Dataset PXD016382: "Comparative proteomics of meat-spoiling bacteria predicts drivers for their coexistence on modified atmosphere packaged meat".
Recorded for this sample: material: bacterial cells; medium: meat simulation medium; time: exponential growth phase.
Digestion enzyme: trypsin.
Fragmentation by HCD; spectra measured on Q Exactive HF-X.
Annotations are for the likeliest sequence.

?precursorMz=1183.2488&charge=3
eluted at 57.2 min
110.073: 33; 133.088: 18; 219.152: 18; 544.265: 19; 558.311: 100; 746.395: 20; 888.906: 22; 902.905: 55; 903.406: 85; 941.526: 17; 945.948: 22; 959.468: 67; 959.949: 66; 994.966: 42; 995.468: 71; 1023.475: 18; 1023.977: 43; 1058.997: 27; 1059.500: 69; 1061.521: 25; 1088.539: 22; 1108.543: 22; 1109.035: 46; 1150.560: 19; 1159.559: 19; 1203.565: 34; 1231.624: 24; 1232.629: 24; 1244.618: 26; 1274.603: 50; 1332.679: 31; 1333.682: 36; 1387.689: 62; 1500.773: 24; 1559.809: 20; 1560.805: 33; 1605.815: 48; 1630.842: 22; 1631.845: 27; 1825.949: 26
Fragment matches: 558.311 is y(4)+; 746.395 is y(6)+ +ST; 1061.521 is y(8)+ +WE; 1231.624 is y(10)+ +GL; 1332.679 is y(11)+ +T; 1559.809 is y(14)+ +GAV; 1630.842 is y(15)+ +A; 902.905 is b(15)++; 994.966 is b(17)++ +LA; 1023.475 is b(18)++ +G; 1058.997 is b(19)++ +A; 219.152 is a(2)+; 110.073 is H immonium; 903.406 is b(15)++ isotope; 995.468 is b(17)++ isotope; 1023.977 is b(18)++ isotope; 1232.629 is y(10)+ isotope; 1333.682 is y(11)+ isotope; 1560.805 is y(14)+ isotope; 1631.845 is y(15)+ isotope
Likeliest peptide: VFYGNETDRPTEEEHLAGAVTGLWESTPWQK
Est. probability: 0.90
Molecular formula: C159H231N41O52
Monoisotopic mass: 3546.6692 Da
Precursor mass error: +15.6 ppm
Protein match: Phenylalanine--tRNA ligase beta subunit (pheT, A0A1D2L887)
Residues: 585-615
Taxon: Brochothrix thermosphacta
Observed mass: 3546.725 Da
Order taken from the database: V1-H15, G22-L23, W24-E25, S26-T27, P28-K31